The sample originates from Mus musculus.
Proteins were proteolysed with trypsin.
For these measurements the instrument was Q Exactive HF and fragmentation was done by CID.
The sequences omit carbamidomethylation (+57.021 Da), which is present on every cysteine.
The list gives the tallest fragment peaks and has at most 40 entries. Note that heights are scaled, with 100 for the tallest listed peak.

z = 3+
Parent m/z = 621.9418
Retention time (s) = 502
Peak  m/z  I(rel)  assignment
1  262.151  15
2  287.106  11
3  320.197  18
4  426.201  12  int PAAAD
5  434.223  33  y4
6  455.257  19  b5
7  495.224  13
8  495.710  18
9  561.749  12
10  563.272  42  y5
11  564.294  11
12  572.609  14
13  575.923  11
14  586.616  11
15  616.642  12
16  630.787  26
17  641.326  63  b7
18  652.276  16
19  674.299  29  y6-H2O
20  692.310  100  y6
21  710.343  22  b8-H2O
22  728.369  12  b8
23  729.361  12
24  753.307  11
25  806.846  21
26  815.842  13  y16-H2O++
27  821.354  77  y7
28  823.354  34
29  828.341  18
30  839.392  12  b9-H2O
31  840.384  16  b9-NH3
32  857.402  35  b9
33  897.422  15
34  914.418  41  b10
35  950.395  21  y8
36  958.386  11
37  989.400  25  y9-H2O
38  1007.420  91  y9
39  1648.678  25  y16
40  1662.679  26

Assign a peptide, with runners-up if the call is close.
SKPAAADSEGEEEEDTAK
ID confidence: firm, 99%